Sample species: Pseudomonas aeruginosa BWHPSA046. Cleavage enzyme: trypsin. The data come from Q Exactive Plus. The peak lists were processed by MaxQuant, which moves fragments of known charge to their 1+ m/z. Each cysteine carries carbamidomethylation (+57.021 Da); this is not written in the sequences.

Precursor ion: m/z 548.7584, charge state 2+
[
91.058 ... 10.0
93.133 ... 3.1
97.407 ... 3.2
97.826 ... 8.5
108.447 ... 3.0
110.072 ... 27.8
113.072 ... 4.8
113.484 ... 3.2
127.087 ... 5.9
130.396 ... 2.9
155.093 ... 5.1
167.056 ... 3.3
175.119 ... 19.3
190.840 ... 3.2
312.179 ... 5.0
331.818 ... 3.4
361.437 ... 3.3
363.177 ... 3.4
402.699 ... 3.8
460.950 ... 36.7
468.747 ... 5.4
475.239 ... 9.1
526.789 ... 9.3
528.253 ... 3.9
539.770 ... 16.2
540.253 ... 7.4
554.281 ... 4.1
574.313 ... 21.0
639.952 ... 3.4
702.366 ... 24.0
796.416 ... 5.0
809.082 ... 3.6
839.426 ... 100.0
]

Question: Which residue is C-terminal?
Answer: Arginine, R.

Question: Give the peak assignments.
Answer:
175.119	y1 +R
312.179	y2 +H
475.239	y3 +Y
574.313	y4 +V
702.366	y5 +Q
839.426	y6 +H
468.747	y7(2+) +P
540.253	prec-NH3(2+)
363.177	int PHQ
110.072	imm. H

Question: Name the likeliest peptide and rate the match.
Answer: CPHQVYHR (prob. 0.99)

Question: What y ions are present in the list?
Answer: y1, y2, y3, y4, y5, y6 and y7.

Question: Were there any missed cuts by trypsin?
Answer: No missed cleavages.